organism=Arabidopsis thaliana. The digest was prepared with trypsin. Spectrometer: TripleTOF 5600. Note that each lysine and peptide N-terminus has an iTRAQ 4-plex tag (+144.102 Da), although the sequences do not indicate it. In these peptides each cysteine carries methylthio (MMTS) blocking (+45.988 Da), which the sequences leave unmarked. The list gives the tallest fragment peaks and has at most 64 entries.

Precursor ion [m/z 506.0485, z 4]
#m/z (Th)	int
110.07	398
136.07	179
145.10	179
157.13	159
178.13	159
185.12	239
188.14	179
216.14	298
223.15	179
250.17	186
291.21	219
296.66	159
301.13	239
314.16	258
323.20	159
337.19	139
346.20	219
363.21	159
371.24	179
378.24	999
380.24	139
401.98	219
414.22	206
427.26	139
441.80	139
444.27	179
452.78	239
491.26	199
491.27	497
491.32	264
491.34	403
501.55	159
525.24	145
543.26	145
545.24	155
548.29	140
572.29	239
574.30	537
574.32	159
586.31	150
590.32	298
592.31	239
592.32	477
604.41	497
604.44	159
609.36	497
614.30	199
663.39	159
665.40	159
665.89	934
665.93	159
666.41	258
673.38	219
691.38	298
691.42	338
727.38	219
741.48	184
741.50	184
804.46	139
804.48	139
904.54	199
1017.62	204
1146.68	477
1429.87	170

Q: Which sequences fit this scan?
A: {"AFQTVLAEIYHIISK": "99%"}

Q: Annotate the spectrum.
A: 291.21 y(1)+, 378.24 y(2)+, 491.34 y(3)+, 604.41 y(4)+, 741.48 y(5)+, 371.24 y(5)++, 904.54 y(6)+, 452.78 y(6)++, 1017.62 y(7)+, 1146.68 y(8)+, 609.36 y(9)++, 665.89 y(10)++, 444.27 y(10)+++, 1429.87 y(11)+, 363.21 b(2)+, 491.27 b(3)+, 592.32 b(4)+, 691.38 b(5)+, 804.48 b(6)+, 574.30 b(4)-H2O+, 673.38 b(5)-H2O+, 501.55 prec-H2O++++

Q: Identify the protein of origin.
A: Ras-related protein RABA2d (RABA2D, Q9FIF9), residues 165 to 179 (shared; other genes: 3).

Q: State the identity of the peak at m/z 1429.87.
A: The ion observed at m/z 1429.87 is y(11)+. It represents the last 11 residues (VLAEIYHIISK), charge 1+.

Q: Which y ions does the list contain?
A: y1, y2, y3, y4, y5, y6, y7, y8, y9, y10 and y11.

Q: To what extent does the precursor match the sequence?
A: From the calculated m/z, 506.0473, an error of +2.4 ppm follows.